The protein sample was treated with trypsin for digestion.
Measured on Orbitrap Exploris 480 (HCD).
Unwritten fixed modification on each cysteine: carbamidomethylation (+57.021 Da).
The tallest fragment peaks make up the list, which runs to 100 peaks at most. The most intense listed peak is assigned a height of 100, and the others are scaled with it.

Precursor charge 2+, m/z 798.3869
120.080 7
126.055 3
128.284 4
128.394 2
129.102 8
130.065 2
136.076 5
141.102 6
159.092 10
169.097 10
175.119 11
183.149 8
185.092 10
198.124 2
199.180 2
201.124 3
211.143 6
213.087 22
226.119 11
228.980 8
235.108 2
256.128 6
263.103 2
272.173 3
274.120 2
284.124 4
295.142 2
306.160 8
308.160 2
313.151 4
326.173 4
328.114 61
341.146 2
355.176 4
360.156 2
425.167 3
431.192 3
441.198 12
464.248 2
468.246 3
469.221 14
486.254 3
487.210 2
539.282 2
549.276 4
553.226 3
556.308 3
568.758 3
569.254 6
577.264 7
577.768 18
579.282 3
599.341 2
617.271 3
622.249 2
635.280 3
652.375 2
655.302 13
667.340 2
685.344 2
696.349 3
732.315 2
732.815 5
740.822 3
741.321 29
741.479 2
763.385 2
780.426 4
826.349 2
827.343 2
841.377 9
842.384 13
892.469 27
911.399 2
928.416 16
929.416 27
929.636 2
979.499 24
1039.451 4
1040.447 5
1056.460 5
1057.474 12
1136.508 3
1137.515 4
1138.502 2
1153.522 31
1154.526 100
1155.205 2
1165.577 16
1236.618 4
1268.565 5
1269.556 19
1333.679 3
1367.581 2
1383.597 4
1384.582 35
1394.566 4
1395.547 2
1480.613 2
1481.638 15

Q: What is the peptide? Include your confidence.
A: FDPAWSPVFYNPR
P(correct): 99%

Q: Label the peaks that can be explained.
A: 120.080 F immonium, 136.076 Y immonium, 159.092 W immonium, 175.119 y1, 235.108 a2, 263.103 b2, 272.173 y2, 360.156 b3, 431.192 b4, 549.276 y4, 617.271 b5, 667.340 y11^2+, 696.349 y5, 892.469 y7, 979.499 y8, 1165.577 y9, 1236.618 y10, 1333.679 y11
Likely interfering peptide: IPDDPQSWWYMR (2+, m/z 797.36): 211.143 b2, 306.160 y2, 326.173 b3, 441.198 b4, 469.221 y3, 655.302 y4, 841.377 y5, 928.416 y6, 1153.522 y8